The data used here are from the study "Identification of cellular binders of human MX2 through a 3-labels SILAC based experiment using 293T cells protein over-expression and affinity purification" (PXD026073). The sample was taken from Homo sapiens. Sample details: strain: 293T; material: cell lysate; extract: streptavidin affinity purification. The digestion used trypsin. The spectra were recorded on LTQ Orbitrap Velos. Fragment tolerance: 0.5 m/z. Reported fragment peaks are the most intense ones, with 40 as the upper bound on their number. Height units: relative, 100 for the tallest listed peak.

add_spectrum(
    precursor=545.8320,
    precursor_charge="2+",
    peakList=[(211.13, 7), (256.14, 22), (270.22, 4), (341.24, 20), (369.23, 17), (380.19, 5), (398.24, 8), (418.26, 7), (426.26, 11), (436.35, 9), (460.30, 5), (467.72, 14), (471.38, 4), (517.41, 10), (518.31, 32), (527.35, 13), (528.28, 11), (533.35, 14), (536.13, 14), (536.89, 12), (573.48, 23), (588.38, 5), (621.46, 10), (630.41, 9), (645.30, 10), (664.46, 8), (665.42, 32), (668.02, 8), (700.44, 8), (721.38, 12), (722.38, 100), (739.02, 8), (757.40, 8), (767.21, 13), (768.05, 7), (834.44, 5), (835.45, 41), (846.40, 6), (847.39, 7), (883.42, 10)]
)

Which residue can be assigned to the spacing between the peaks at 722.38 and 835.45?
Between the peaks lies a gap of 113.07, matching leucine or isoleucine (L/I), for which the residue mass is 113.08.

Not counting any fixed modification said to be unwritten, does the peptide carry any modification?
Yes; a SILAC label on K11.

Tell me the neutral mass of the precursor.
With 1.00728 as the proton mass, (m/z − 1.00728) × 2 = 1089.649 Da.

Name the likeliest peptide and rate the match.
VGVIGFPNVGK[Label:2H(4)] (almost certain)

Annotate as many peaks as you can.
722.38 = y7; 835.45 = y8; 665.42 = y6; 518.31 = y5; 256.14 = b3; 341.24 = a4; 369.23 = b4; 467.72 = y9++; 426.26 = b5; 883.42 = b9; 398.24 = a5; 418.26 = y8++

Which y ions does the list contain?
y5, y6, y7, y8 and y9.

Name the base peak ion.
That's y7 at m/z 722.38, in other words the last 7 residues (GFPNVGK), charge 1+.

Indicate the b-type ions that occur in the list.
b3, b4, b5 and b9.

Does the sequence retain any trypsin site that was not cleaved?
There are none.